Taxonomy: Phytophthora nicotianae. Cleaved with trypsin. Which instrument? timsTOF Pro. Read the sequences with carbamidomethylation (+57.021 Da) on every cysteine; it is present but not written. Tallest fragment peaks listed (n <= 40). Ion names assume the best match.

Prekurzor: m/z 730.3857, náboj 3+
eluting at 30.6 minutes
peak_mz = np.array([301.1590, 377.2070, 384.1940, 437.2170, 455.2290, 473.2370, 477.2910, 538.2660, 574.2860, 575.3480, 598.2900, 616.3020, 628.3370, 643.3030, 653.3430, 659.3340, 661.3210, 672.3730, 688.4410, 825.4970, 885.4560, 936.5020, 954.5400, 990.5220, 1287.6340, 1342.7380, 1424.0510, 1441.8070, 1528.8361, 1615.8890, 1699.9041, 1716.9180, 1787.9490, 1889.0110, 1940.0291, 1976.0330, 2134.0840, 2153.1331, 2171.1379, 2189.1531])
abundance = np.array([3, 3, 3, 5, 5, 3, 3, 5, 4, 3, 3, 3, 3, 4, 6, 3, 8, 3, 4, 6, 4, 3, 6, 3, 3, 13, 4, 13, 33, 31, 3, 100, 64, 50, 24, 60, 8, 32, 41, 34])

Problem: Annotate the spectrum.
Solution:
575.3480  y5
688.4410  y6 +I
825.4970  y7 +H
954.5400  y8 +E
1342.7380  y12
1441.8070  y13 +V
1528.8361  y14 +S
1716.9180  y16 +TS
1787.9490  y17 +A
1889.0110  y18 +T
1976.0330  y19 +S
473.2370  b6
574.2860  b7 +T
661.3210  b8 +S
1699.9041  y16-NH3
936.5020  y18-NH3++
384.1940  b5-H2O
455.2290  b6-H2O
643.3030  b8-H2O
2189.1531  parent

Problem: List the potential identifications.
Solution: GGVSTATSSVSTSIEHIVVTTR
Estimated probability: 0.99

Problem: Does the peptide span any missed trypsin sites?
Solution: Zero.